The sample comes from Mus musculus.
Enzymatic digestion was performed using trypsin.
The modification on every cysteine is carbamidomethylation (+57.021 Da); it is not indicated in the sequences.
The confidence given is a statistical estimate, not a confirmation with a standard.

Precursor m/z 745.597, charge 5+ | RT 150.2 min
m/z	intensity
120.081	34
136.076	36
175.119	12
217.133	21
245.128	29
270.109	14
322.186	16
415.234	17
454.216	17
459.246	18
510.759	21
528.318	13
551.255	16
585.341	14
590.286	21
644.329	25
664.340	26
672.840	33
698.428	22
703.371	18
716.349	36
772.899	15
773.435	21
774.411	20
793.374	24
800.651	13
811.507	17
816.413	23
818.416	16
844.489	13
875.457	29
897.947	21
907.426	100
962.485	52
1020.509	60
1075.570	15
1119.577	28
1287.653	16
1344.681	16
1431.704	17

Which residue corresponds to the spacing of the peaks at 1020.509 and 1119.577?
For a gap of 99.068, the match is valine (V), with residue mass 99.068.

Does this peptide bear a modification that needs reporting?
Negative.

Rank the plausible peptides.
AHLNDLENIVPFLGIGLLYSLSGPDLSTALMHFR (99%)

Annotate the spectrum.
b8 907.426
b9 1020.509
y8 962.485
immonium Y 136.076
y13^2 716.349
immonium F 120.081
y12^2 672.840
PF internal 245.128
y7 875.457
b10 1119.577
b6 664.340
y11^2 644.329
y15^2 816.413
b9^2 510.759
y16^2 897.947
y4 590.286
PF-28 internal 217.133
y6 774.411
y5 703.371
y3 459.246
PFLG internal 415.234
b8^2 454.216
y13 1431.704
y11 1287.653
b3 322.186
y12 1344.681
b5 551.255
y9 1075.570
y14^2 772.899
PFLGIG internal 585.341
GPD internal 270.109
PFLGI internal 528.318
y1 175.119

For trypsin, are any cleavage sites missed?
There are none.

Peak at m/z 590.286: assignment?
m/z 590.286 represents y4, namely the last 4 residues (MHFR), charge 1+.

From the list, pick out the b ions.
b3, b5, b6, b8, b9 and b10.

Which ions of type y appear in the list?
y1, y3, y4, y5, y6, y7, y8, y9, y11, y12, y13, y14, y15 and y16.